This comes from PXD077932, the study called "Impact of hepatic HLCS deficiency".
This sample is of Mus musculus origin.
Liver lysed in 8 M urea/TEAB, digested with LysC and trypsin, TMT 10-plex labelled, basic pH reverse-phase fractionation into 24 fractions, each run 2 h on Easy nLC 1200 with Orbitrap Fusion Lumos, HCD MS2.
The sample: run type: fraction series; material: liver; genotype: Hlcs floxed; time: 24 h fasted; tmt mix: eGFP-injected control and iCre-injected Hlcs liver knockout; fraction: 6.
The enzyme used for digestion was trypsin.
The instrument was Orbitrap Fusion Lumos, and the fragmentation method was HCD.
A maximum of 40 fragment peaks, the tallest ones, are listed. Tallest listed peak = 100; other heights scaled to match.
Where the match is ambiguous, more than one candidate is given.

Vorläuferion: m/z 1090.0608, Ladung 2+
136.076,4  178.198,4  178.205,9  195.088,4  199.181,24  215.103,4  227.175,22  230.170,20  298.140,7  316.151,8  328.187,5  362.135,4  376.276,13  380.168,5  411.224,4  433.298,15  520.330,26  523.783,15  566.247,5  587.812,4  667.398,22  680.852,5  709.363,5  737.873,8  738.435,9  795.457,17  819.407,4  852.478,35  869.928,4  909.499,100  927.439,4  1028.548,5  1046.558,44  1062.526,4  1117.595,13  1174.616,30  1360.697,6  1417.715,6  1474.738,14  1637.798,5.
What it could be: {"IIVDTYGGWGAHGGGAFSGK[+229.1629]": "confident"}
Mods: a TMT 6/10/11-plex tag on K20
Chemical formula: C97[13C]4H148N25[15N]O28
Calculated monoisotopic mass: 2178.1061 Da
Intensity explained: 92%
Precursor neutral mass: 2178.107 Da
Fragment ions:
ion	m/z
y1	376.276
y2	433.298
y3	520.330
y4	667.398
y5	738.435
y6	795.457
y7	852.478
y8	909.499
y9	1046.558
y10	1117.595
y11	1174.616
y11^2	587.812
y12	1360.697
y12^2	680.852
y13	1417.715
y13^2	709.363
y14	1474.738
y14^2	737.873
y15	1637.798
y15^2	819.407
y16^2	869.928
y17^2	927.439
b2	227.175
b10	1062.526
y9-H2O	1028.548
a2	199.181
internal HG	195.088
internal VD	215.103
internal VDT-H2O	298.140
internal VDT	316.151
internal IVD	328.187
Imm-Y	136.076
tag ion	230.170